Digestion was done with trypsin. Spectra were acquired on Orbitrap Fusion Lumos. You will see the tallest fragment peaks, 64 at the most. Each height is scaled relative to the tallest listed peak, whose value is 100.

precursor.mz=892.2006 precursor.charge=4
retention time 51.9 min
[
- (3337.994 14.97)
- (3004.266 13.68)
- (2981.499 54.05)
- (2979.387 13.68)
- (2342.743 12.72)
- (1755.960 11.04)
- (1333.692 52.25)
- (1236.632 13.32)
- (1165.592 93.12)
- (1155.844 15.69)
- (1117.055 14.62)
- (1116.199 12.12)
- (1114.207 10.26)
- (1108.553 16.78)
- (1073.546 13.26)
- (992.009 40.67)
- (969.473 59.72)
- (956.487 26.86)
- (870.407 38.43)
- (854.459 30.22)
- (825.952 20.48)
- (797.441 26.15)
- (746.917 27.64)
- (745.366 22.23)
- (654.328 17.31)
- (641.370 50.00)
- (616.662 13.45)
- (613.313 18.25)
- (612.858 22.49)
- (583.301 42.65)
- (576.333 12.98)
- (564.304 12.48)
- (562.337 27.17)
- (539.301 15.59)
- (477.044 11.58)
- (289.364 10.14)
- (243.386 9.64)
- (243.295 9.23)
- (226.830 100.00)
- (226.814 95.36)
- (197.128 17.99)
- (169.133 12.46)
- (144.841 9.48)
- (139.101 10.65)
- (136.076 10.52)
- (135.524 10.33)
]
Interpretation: (tmtpro)-VGDK(tmtpro)DTGPNTGGM(ox)GAYSPAPVVTDDVHQR
Assignment confidence: secure
Mods: a TMTpro tag on the N-terminus, a TMTpro tag on K4 and oxidation on M13 | Matched intensity: 59% | Bond coverage: 18 of 28 | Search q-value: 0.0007 | Measured neutral mass: 3564.773 Da
Fragment ions:
- imm Y, 136.076
- int. PV-CO, 169.133
- int. PV, 197.128
- y_4, 539.301
- b_5++, 562.337
- b_3, 576.333
- y_10++, 583.301
- b_6++, 612.858
- b_7++, 641.370
- y_5, 654.328
- b_9++, 746.917
- b_10++, 797.441
- b_11++, 825.952
- b_12++, 854.459
- y_7, 870.407
- b_14++, 956.487
- y_8, 969.473
- b_15++, 992.009
- b_16++, 1073.546
- b_17-NH3++, 1108.553
- b_17++, 1117.055
- y_10, 1165.592
- y_11, 1236.632
- y_12, 1333.692